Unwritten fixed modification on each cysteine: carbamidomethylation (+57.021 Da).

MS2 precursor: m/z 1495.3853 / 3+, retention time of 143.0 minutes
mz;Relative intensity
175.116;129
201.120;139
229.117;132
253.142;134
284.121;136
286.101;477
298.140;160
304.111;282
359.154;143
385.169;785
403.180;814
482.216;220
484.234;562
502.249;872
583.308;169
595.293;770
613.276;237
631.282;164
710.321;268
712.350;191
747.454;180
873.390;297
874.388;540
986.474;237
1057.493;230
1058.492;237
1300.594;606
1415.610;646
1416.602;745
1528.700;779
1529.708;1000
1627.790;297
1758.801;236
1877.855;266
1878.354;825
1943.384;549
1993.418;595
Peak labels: y1 = 175.116; int(TV) = 201.120; int(VE) = 229.117; b3-H2O = 284.121; int(SDT-H2O) = 286.101; int(SDT) = 304.111; b4-H2O = 385.169; b4 = 403.180; y3 = 482.216; b5-H2O = 484.234; b5 = 502.249; b6-H2O = 583.308; y4 = 595.293; y5 = 710.321; b7-H2O = 712.350; y6 = 873.390; y7 = 986.474; y8 = 1057.493; y8 13C = 1058.492; y10 = 1300.594; y11 = 1415.610; y11 13C = 1416.602; y12 = 1528.700; y12 13C = 1529.708; y13 = 1627.790; y32++ = 1877.855; y32++ 13C = 1878.354; b36-NH3++ = 1993.418
Matches:
* VSDTVVEPYNATLSVHQLVENADEVM[Oxidation]VLDNEALYDICFR (good)
Modified residues: oxidation on M26
Chemical formula: C195H303N49O68S2
Monoisotopic mass: 4483.1199 Da
Bond coverage: 14 of 38
Precursor neutral mass: 4483.134 Da

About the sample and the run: The sample was digested using trypsin. What were the spectra measured on? Q Exactive.